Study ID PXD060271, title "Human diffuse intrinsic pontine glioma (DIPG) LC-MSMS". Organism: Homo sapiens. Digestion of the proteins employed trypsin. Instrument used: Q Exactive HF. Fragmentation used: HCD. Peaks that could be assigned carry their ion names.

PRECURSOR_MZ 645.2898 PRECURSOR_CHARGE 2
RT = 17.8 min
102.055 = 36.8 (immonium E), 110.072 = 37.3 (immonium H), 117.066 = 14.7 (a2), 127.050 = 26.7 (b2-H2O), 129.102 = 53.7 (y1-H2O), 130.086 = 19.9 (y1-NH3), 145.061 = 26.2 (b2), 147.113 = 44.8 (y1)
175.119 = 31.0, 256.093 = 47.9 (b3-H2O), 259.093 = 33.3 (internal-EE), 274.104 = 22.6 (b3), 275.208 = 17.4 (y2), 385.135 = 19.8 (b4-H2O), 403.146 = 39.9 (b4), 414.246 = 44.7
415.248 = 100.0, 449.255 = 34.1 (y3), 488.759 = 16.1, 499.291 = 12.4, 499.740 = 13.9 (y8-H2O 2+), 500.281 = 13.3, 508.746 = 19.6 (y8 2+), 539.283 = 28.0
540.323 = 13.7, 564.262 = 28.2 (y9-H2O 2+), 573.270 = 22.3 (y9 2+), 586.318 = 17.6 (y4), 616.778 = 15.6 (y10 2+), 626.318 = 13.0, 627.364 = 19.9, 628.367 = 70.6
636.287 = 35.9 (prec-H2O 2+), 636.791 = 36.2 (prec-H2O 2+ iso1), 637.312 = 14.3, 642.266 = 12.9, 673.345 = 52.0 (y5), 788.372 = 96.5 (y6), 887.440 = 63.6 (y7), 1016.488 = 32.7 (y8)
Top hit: GSEEVDSHC[Propionamide]KK
How sure: fairly confident
Mass error: -5.2 ppm; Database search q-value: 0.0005; Taxon: Homo sapiens; Measured neutral mass: 1288.565 Da; Residues whose order the peaks leave open: none